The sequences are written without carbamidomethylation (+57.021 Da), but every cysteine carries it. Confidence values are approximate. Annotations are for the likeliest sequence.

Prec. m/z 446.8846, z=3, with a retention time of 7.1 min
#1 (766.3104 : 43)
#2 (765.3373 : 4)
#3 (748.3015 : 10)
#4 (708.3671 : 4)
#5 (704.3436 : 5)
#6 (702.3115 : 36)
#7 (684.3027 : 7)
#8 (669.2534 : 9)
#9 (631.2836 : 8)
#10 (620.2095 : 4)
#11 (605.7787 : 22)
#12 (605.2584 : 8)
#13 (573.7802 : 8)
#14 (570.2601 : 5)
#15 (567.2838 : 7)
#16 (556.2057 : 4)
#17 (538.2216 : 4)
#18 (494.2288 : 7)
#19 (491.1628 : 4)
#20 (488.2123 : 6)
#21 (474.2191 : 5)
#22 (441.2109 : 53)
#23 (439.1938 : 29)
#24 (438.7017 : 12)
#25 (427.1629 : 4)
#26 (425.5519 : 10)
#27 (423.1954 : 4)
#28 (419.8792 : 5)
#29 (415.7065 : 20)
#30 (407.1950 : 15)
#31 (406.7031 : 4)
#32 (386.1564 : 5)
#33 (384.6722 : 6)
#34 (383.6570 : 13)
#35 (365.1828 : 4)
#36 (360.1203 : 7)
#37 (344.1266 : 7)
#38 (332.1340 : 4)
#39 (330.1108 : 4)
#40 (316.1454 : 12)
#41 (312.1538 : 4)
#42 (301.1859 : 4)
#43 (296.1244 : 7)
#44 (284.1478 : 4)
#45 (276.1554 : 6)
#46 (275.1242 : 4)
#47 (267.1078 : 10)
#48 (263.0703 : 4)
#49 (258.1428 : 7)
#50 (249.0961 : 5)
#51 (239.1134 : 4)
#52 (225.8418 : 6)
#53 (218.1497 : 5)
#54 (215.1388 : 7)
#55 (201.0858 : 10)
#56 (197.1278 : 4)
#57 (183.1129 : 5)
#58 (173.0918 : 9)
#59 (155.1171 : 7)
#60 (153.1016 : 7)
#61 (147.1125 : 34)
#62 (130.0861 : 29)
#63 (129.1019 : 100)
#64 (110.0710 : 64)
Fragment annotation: 147.1125 [y1 +K], 218.1497 [y2 +A], 365.1828 [y3 +M[+15.9949]], 494.2288 [y4 +E], 631.2836 [y5 +H], 316.1454 [y5++], 384.6722 [y6++ +H], 570.2601 [y9++ +EIE], 605.7787 [y10++ +A], 708.3671 [b6], 129.1019 [y1-H2O], 130.0861 [y1-NH3], 567.2838 [y5-CH4SO], 284.1478 [y5-CH4SO++], 704.3436 [y6-CH4SO], 573.7802 [y10-CH4SO++], 183.1129 [b2-NH3], 312.1538 [b3-NH3], 301.1859 [a3], 425.5519 [precursor-CH4SO+++], 441.2109 [precursor-NH3+++], 110.0710 [immonium H]
Best candidate: KAEIEHHEM[+15.9949]AK
ID confidence: secure
Formula: C56H91N17O19S
Backbone bonds with an ion: 8 of 10
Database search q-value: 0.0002
From protein: Protein polybromo-1 (PBRM1, Q86U86)
Position in protein: 284-294
Protein's organism: Homo sapiens
Observed mass: 1337.632 Da
Order not shown by the fragments: E3-E5
Likely interfering peptide: KPM[+15.9949]DMEK (2+), giving 276.1554 [y2], 407.1950 [y3], 669.2534 [y5], 748.3015 [b6], 766.3104 [y6]

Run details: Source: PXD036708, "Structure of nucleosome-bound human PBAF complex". Origin (species): Homo sapiens. Conditions of this sample: strain: Expi293F; material: purified recombinant PBAF complex bound to acetylated nucleosome; treatment: DSS cross-linking with ADP-BeF3. The proteins underwent trypsin digestion. The peptide ions were fragmented by HCD; the mass spectrometer was Q Exactive.